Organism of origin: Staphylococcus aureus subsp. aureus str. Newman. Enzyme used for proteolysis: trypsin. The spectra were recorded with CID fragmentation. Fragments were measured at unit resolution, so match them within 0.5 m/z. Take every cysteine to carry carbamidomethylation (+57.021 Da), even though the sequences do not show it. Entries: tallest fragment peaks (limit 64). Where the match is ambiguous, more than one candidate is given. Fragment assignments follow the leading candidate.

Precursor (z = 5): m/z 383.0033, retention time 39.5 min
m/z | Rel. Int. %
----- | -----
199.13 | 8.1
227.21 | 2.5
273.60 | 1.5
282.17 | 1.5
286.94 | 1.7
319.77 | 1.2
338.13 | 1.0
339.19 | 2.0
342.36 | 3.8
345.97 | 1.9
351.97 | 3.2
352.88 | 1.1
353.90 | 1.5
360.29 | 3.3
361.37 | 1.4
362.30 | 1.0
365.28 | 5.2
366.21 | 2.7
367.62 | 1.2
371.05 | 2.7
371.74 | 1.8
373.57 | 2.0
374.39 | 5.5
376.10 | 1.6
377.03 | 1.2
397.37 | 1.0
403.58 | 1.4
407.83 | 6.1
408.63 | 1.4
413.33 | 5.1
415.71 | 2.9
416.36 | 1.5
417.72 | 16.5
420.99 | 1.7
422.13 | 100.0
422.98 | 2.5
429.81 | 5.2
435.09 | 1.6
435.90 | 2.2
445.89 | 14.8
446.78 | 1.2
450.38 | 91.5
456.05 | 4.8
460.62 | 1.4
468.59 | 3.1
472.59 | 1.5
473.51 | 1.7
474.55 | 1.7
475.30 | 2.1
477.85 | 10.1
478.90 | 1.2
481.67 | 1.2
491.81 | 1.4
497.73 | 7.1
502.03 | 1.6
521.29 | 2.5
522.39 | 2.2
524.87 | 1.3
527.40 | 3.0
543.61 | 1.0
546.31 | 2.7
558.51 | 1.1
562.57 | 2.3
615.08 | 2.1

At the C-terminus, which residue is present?
Arginine, written R.

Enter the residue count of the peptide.
The peptide has 17 residues.

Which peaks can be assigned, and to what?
{"199.13": "a2", "227.21": "b2", "365.28": "y3-H2O", "477.85": "y8++", "527.40": "y9++", "546.31": "y4"}

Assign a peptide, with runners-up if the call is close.
1. LIGHGQDHVGTLHYTPR[+10.0083], probability 99%

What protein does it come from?
ATP-dependent Clp protease ATP-binding subunit ClpC (clpC, Q99W78), residues 67 to 83.

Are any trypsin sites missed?
Missed sites: 0.

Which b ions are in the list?
b2.